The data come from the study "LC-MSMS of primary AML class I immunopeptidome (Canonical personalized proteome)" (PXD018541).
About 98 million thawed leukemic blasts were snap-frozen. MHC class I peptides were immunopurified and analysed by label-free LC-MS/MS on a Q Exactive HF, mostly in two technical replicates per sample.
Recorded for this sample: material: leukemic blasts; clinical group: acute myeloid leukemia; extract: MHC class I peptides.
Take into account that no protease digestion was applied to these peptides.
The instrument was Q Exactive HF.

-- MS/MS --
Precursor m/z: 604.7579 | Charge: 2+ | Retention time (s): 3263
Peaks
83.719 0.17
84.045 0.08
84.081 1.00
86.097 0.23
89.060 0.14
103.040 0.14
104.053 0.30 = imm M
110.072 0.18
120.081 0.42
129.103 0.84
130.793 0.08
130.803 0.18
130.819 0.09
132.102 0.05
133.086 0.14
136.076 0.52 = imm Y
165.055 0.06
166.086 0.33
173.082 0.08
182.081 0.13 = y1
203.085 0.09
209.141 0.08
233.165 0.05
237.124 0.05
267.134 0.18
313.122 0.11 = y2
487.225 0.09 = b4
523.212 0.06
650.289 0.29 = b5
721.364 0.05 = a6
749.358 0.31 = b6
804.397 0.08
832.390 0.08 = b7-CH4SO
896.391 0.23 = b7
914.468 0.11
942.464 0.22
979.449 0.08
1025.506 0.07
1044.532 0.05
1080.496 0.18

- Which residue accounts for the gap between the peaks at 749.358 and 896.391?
  The interval measures 147.033 and matches methionine (M) with oxidation, residue mass 147.035.

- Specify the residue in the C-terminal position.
  The residue is tyrosine (Y).

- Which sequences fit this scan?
  TRNDYVM(ox)MY
Est. probability: 99%

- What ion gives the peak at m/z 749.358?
  Identity of m/z 749.358: b6 - the first 6 residues (TRNDYV), charge 1+.

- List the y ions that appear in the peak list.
  y1 and y2.

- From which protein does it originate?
  Exportin-6 (XPO6, Q96QU8), residues 55 to 63.

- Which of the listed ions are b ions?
  b4, b5, b6 and b7.